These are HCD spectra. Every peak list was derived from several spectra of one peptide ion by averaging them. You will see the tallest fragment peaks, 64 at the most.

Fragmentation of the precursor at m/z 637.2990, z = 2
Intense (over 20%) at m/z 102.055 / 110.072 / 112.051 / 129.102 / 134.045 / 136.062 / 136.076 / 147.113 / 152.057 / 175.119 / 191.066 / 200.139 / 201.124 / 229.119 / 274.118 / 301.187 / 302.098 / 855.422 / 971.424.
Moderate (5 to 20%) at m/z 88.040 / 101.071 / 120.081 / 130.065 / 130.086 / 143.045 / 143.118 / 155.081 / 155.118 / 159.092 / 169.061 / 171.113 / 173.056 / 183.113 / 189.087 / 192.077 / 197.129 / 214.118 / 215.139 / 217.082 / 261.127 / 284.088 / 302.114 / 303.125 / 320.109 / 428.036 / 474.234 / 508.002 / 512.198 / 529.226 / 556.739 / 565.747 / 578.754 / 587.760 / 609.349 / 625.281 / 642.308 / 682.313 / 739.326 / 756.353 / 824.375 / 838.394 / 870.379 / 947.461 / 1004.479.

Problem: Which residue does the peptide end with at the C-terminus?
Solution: Asparagine (N).

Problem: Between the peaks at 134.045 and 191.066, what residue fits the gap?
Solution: Difference 57.021, in line with glycine (G) (residue mass 57.021).

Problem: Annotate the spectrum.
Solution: 134.045 is y1 +N[Deamidated], 191.066 is y2 +G, 320.109 is y3 +E, 171.113 is b2 +LG, 529.226 is b5 +EDN, 642.308 is b6 +I, 756.353 is b7 +N, 855.422 is b8 +V, 173.056 is y2-18, 302.098 is y3-18, 512.198 is b5-17, 625.281 is b6-17, 739.326 is b7-17, 838.394 is b8-17, 143.118 is a2, 88.040 is imm D, 102.055 is imm E

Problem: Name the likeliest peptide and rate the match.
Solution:
1) LGEDNINVVEGN[Deamidated] [99%]